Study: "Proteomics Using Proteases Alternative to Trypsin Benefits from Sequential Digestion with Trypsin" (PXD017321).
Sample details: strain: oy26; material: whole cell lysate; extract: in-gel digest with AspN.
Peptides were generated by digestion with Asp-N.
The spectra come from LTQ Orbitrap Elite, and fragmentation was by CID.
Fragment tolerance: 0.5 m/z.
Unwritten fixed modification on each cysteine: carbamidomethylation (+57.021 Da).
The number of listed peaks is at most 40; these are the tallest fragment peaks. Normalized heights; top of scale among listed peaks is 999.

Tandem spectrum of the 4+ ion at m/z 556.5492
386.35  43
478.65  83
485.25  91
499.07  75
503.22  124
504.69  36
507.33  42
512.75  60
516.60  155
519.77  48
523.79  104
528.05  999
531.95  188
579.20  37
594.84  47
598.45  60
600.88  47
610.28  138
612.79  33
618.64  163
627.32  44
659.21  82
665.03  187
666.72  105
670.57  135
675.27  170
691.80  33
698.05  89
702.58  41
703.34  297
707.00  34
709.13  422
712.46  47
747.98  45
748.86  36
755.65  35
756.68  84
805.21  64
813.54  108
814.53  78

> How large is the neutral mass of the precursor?
2222.168 Da, found by subtracting 1.00728 from the m/z and multiplying the difference by 4.

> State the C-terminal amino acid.
Valine, symbol V.

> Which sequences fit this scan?
DNRVINYLARTYNRKNNV [very high]

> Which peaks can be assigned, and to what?
386.35 [b(3)]; 485.25 [b(4)]; 598.45 [b(5)]; 618.64 [y(10)(2+)]; 665.03 [b(16)(3+)]; 675.27 [y(11)(2+)]; 712.46 [b(6)]; 756.68 [y(12)(2+)]; 813.54 [y(13)(2+)]

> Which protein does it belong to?
Endoplasmic reticulum chaperone BiP (bip1, P36604), residues 264 to 281.

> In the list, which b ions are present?
b3, b4, b5, b6 and b16.

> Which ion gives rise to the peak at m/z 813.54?
The signal at m/z 813.54 corresponds to y(13)(2+), namely the last 13 residues (NYLARTYNRKNNV), charge 2+.

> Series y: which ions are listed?
y10, y11, y12 and y13.